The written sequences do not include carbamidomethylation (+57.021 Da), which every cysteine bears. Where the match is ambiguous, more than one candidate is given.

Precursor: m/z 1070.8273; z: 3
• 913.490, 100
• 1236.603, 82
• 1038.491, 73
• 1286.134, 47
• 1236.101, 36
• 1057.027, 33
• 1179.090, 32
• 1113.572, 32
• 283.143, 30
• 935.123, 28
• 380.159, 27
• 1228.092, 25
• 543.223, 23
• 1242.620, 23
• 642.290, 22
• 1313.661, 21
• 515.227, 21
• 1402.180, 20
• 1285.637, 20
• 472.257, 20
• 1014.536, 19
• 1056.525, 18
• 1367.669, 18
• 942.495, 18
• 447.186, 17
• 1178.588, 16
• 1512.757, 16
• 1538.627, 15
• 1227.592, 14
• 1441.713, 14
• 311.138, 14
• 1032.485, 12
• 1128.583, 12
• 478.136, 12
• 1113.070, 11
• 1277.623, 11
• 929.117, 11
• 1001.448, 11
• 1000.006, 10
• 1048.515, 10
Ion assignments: 472.257 is y4, 913.490 is y8, 1014.536 is y9, 1128.583 is y10, 1242.620 is y11, 1313.661 is y12, 1441.713 is y13, 1512.757 is y14, 1056.525 is y19 2+, 1113.070 is y20 2+, 1178.588 is y21 2+, 1236.101 is y22 2+, 1285.637 is y23 2+, 311.138 is b2, 478.136 is b3, 1227.592 is y22-NH3 2+, 380.159 is b3-H3PO4, 543.223 is b4-H3PO4, 642.290 is b5-H3PO4, 1001.448 is b8-H3PO4, 283.143 is a2, 1057.027 is y19 2+ M+1, 1179.090 is y21 2+ M+1, 1228.092 is y22-NH3 2+ M+1, 1236.603 is y22 2+ M+1, 1286.134 is y23 2+ M+1
Proposed sequence: FYS[+79.9663]YVDMLNDEKLAQANNTPTSRPPMK (very high, 99%)
Modifications: phosphorylation on S3
Mass error: +1.2 ppm
Matched intensity: 70%
Bonds covered: 15 of 26
Residues whose order the peaks leave open: F1-Y2, N9-L13, P20-R23, P24-K27

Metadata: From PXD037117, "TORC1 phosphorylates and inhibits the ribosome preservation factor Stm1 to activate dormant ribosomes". The study covers Saccharomyces cerevisiae and Homo sapiens. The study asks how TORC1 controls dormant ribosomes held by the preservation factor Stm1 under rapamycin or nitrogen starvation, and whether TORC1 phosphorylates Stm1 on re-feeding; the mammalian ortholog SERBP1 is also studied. Sample conditions: extract: phosphopeptides (Fe(III)-IMAC enrichment). Instrument for these spectra: Orbitrap Fusion Lumos.